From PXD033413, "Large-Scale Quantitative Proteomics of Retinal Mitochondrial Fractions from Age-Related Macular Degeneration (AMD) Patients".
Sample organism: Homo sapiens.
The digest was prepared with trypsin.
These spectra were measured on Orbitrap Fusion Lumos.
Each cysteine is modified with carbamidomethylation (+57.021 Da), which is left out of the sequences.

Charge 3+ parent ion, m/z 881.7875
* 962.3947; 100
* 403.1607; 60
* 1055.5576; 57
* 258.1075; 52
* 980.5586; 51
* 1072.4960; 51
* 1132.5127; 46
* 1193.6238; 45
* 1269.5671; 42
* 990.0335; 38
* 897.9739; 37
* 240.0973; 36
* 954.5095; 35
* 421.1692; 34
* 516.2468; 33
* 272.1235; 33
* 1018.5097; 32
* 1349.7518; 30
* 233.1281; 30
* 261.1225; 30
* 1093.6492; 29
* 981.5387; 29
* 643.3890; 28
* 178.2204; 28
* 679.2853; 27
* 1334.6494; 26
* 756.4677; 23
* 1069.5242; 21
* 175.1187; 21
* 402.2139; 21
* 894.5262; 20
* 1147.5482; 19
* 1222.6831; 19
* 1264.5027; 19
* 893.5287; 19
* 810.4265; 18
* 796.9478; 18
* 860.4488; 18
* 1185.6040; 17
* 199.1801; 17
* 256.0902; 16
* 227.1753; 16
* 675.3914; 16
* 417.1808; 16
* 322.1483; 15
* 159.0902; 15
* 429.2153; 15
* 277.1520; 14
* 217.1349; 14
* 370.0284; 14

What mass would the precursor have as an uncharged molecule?
By the relation M = (m/z − 1.00728) × 3, M is 2642.341 Da.

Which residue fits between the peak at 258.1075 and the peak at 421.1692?
Peak-to-peak difference 163.0617; matches tyrosine (Y), residue mass 163.0633.

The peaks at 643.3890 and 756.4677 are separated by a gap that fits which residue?
The two peaks differ by 113.0787; this matches leucine or isoleucine (L/I), residue mass 113.0841.

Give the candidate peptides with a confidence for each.
EQYLMAISDKDQQLSHLQNLIR
Probability correct: 99%
Alternatives: -

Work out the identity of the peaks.
b3-H2O 403.1607; y18++ 1055.5576; b2 258.1075; y8 980.5586; y20++ 1193.6238; y17++ 990.0335; y15++ 897.9739; b2-H2O 240.0973; y16++ 954.5095; b3 421.1692; b4-H2O 516.2468; y11 1349.7518; y9 1093.6492; y17-NH3++ 981.5387; y5 643.3890; y6 756.4677; y1 175.1187; y7 M+1 894.5262; y7 893.5287; y13++ 796.9478; int(LI-CO) 199.1801; int(LI) 227.1753; y11++ 675.3914; int(YL) 277.1520

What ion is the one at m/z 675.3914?
m/z 675.3914 is y11++: the last 11 residues (QQLSHLQNLIR), charge 2+.

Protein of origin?
Golgin subfamily B member 1 (GOLGB1, Q14789), residues 2968 to 2989.

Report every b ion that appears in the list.
b2 and b3.

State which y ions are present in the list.
y1, y5, y6, y7, y8, y9, y11, y13, y15, y16, y17, y18 and y20.